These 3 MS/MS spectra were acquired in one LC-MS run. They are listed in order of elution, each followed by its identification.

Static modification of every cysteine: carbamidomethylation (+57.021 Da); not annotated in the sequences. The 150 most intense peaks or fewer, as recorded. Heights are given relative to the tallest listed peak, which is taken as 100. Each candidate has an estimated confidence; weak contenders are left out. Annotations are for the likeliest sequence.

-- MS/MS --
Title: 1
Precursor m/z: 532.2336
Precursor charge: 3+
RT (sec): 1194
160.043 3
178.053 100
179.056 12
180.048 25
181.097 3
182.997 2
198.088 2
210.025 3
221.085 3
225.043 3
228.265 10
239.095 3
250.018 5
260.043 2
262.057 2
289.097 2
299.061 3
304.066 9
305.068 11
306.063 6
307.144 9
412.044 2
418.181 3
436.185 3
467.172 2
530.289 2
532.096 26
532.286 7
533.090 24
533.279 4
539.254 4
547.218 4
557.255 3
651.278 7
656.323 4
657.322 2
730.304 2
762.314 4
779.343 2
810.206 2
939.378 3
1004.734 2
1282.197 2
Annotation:
307.14 → y2 +CK
436.19 → y3 +E
651.28 → y5 +SQ
779.34 → y6 +Q
939.38 → y7 +C
557.26 → b5
656.32 → b6 +V
418.18 → y3-H2O
547.22 → y4-NH3
762.31 → y6-NH3
539.25 → b5-H2O
657.32 → b6 isotope
Sequences that fit:
* DDKPTVCQSQECK 99%

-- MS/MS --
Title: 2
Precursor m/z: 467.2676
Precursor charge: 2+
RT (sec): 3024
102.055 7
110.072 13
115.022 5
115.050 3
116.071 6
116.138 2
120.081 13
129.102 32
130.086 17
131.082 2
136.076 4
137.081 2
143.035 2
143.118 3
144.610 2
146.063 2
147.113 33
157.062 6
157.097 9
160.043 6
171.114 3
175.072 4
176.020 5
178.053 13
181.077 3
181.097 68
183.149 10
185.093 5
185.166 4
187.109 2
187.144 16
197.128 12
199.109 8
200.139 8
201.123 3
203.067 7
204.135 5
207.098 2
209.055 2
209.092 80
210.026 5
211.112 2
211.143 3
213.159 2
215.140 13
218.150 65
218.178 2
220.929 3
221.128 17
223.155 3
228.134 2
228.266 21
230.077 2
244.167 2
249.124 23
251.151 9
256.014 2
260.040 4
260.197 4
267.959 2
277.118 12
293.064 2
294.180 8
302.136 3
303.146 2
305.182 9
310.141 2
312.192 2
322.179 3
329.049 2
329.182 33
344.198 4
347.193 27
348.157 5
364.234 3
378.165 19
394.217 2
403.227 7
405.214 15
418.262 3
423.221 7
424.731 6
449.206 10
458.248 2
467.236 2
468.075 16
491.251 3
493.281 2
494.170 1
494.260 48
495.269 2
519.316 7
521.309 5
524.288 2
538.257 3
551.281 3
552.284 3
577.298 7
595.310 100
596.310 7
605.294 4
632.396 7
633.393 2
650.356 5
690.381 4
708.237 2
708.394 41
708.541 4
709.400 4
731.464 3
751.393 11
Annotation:
147.11 → y1 +K
204.14 → y2 +G
305.18 → y3 +T
418.26 → y4 +I
519.32 → y5 +T
632.40 → y6 +I
731.46 → y7 +V
203.07 → b2 +SD
302.14 → b3 +V
129.10 → y1-H2O
130.09 → y1-NH3
187.11 → y2-NH3
201.12 → y4-NH3++
251.15 → y5-H2O++
175.07 → a2
633.39 → y6 isotope
Sequences that fit:
* SDVITITGK 90%

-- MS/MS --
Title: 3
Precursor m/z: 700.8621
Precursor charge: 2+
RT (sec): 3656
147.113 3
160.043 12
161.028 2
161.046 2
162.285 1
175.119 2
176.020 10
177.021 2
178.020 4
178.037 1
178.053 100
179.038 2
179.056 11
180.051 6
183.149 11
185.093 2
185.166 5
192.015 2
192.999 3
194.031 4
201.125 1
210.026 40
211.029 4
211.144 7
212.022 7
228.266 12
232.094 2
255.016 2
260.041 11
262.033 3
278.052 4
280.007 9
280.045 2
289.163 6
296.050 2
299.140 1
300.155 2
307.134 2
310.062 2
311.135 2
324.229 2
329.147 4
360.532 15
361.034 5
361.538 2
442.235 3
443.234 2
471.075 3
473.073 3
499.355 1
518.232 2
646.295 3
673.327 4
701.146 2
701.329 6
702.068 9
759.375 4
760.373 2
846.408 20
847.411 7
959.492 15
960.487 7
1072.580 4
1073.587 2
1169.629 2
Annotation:
175.12 → y1 +R
289.16 → y2 +N
518.23 → y4 +ND
646.30 → y5 +Q
759.38 → y6 +L
846.41 → y7 +S
959.49 → y8 +I
1072.58 → y9 +I
1169.63 → y10 +P
232.09 → b3 +SGS
329.15 → b4 +P
442.24 → b5 +I
311.14 → b4-H2O
760.37 → y6 isotope
847.41 → y7 isotope
960.49 → y8 isotope
1073.59 → y9 isotope
Sequences that fit:
* SGSPIISLQNDNR 99%

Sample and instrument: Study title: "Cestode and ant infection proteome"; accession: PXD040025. The sample was sourced from Temnothorax nylanderi. Haemolymph in ammonium bicarbonate, reduced (DTT), alkylated (iodoacetamide), LysC/trypsin digested, C18 StageTip; nanoLC 50 cm C18, 90 min gradient, Orbitrap Exploris 480 Top20 DDA with HCD. Protein digestion was performed with trypsin. Spectra were acquired by HCD fragmentation.